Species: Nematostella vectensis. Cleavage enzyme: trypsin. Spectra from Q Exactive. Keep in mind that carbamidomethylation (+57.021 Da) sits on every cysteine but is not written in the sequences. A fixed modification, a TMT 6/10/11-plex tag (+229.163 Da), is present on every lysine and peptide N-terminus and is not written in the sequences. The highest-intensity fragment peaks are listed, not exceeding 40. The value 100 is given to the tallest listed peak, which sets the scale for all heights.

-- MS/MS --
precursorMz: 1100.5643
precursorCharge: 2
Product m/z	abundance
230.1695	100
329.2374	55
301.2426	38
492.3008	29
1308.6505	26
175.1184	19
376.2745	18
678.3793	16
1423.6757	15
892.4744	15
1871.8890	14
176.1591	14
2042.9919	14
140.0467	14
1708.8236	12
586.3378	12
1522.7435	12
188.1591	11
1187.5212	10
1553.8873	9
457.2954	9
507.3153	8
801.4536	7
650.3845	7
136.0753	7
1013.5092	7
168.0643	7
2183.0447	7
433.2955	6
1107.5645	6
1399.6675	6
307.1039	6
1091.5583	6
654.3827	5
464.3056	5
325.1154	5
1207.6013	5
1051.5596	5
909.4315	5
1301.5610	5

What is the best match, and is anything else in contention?
VYWVDTNYEVQQATVR
Reliability: confident

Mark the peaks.
136.0753 [imm. Y], 175.1184 [y1], 230.1695 [tag ion], 301.2426 [a1], 329.2374 [b1], 464.3056 [a2], 492.3008 [b2], 650.3845 [a3], 678.3793 [b3], 801.4536 [y7], 892.4744 [b5], 1091.5583 [p-H2O++], 1107.5645 [b7], 1207.6013 [y10], 1308.6505 [y11], 1399.6675 [b9], 1423.6757 [y12], 1522.7435 [y13], 1708.8236 [y14], 1871.8890 [y15]

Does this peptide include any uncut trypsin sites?
Missed cleavages: none.